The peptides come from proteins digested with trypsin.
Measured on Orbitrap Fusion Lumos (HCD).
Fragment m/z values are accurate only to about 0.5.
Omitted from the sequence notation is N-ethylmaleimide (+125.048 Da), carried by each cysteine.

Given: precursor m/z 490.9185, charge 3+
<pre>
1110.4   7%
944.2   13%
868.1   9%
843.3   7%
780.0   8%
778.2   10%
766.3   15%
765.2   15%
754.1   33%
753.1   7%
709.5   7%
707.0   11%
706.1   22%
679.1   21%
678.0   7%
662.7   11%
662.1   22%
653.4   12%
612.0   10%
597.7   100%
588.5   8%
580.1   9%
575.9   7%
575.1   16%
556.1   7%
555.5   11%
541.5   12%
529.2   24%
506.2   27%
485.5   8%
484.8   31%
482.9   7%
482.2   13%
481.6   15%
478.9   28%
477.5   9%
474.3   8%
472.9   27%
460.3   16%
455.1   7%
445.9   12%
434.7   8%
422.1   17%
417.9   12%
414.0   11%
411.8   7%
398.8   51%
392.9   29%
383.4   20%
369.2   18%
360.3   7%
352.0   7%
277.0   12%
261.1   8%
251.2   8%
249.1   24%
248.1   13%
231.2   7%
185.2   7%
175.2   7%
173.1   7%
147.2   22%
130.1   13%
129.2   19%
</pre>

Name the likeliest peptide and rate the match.
FEHLTHMDVITK (confident)

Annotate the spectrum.
147.2 is y1 +K | 248.1 is y2 +T | 460.3 is y4 +VI | 575.1 is y5 +D | 706.1 is y6 +M | 843.3 is y7 +H | 422.1 is y7^2 | 944.2 is y8 +T | 472.9 is y8^2 | 529.2 is y9^2 +L | 597.7 is y10^2 +H | 398.8 is y10^3 | 662.1 is y11^2 +E | 277.0 is b2 +FE | 414.0 is b3 +H | 765.2 is b6 +LTH | 383.4 is b6^2 | 506.2 is b8^2 +MD | 1110.4 is b9 +V | 555.5 is b9^2 | 612.0 is b10^2 +I | 249.1 is a2 | 484.8 is precursor-18^3 | 707.0 is y6 iso1

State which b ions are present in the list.
b2, b3, b6, b8, b9 and b10.

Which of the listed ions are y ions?
y1, y2, y4, y5, y6, y7, y8, y9, y10 and y11.

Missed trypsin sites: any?
The peptide contains none.

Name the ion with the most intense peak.
m/z 597.7 corresponds to y10^2, i.e. the last 10 residues (HLTHMDVITK), charge 2+.